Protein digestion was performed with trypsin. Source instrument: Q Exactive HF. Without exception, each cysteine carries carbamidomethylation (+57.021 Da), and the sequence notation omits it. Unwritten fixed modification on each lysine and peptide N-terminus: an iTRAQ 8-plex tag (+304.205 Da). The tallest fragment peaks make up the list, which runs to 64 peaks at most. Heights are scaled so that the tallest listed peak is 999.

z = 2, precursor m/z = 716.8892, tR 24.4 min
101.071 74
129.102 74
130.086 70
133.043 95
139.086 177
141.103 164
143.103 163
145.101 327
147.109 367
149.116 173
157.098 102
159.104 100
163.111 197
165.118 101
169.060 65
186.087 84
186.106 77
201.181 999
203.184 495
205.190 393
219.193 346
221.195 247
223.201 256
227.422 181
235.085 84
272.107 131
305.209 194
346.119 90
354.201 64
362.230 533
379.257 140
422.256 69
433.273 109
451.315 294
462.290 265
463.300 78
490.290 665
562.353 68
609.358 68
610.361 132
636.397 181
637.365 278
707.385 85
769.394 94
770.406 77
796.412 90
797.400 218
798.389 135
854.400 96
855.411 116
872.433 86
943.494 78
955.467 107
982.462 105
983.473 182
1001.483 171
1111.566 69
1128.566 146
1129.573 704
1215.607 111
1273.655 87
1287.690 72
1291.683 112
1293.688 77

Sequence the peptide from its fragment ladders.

The precursor has m/z 716.8892 and charge 2+, which gives a neutral mass of 1431.764 Da.

y ions, from the C-terminus, starting at water plus a proton (19.018):
y1 451.315: +432.297 = K(+304.21)
y3 636.397: +185.082 = a gap (could be A + N, or G + Q, in either order)
y4 796.412: +160.015 = C(+57.02)
y5 943.494: +147.082 = F
What remains between the final y ion and the whole peptide (MH+)? 489.28 = a gap (could be A + N, or G + Q, after taking off the terminal +304.21, in either order)

b ladder, read from the N-terminal end, beginning with a proton (1.007):
b1 362.230: +361.223 = G with the terminal +304.21
b2 490.290: +128.060 = Q
b3 637.365: +147.075 = F
b4 797.400: +160.035 = C(+57.02)
b6 982.462: +185.062 = a gap (could be A + N, or G + Q, in either order)
Last b ion to whole peptide (MH+, less water): 432.30 = K(+304.21)

Together the steps give GQFC{185.062}K, with each open stretch written as its mass.

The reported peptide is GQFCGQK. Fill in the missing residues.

185.062 = GQ (calculated 185.080)
Calculated mass 1431.775 Da; observed 1431.764 Da.

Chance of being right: 95%
Ions assigned: immonium Q = 101.071; immonium C(cam) = 133.043; intact tag = 305.209; b1+ = 362.230; y1+ = 451.315; a2+ = 462.290; b2+ = 490.290; y2-NH3+ = 562.353; a3+ = 609.358; y3+ = 636.397; b3+ = 637.365; a4+ = 769.394; y4+ = 796.412; b4+ = 797.400; b5+ = 854.400; y5+ = 943.494; b6+ = 982.462